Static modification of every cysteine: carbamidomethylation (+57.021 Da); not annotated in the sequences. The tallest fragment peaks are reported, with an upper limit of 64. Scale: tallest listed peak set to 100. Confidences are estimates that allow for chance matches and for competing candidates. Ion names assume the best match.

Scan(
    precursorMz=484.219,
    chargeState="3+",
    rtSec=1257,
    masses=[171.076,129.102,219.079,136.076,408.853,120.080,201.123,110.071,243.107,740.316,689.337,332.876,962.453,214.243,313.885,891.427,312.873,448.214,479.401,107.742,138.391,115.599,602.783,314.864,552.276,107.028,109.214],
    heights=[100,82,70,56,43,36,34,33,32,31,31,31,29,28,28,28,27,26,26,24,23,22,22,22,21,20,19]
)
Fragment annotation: 552.276: y4 | 689.337: y5 +H | 891.427: y7 +TT | 962.453: y8 +A | 602.783: y11^2+ +GGQ | 219.079: a2 | 243.107: internal GGQ | 110.071: imm H | 120.080: imm F
Possible identities:
1) DMGGQATTHEFTR [90%]
Elemental formula: C59H91N19O22S | Explained intensity: 32% | Cleavages seen: 5 of 12 | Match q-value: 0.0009 | Neutral mass: 1449.635 Da

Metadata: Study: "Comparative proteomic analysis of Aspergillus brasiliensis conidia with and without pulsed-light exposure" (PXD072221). The sample material stems from Aspergillus brasiliensis CBS 101740. The sample: strain: CBS 101740; material: conidia; treatment: pulsed light; dose: 1.24 J/cm2. Enzyme used for proteolysis: trypsin. The spectra were recorded on Q Exactive HF.